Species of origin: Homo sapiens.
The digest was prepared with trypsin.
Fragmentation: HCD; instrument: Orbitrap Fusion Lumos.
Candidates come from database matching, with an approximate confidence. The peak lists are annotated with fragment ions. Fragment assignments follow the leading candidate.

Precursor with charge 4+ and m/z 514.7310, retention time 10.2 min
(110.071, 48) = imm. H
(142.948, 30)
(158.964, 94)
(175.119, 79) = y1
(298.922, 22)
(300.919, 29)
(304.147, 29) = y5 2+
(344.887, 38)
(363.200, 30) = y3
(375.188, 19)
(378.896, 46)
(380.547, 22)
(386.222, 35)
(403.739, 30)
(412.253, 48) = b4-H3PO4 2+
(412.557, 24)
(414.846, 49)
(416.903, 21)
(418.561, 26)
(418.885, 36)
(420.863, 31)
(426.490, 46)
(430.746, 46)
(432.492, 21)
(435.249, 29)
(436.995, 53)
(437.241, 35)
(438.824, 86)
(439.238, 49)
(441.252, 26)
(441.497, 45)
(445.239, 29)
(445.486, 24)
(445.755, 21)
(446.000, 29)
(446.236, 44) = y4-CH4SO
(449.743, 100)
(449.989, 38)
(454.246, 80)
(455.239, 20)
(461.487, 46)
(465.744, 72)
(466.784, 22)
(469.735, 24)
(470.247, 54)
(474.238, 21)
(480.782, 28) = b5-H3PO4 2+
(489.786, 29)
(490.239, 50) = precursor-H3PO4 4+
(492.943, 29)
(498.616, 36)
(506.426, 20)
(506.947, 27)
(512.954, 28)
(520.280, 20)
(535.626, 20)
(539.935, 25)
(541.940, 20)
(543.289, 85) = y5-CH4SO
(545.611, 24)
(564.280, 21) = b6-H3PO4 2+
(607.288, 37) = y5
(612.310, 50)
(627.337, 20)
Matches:
#1 [TMTpro]-RRHS[Phospho]HS[Phospho]HSPM[Oxidation]STR (55%)
#2 [TMTpro]-RRHS[Phospho]HSHS[Phospho]PM[Oxidation]STR (40%)
These differ only in where the modification sits.
Protein match: Transformer-2 protein homolog beta (TRA2B, P62995)
Protein positions: 92-104
Organism: Homo sapiens
Observed mass: 2054.895 Da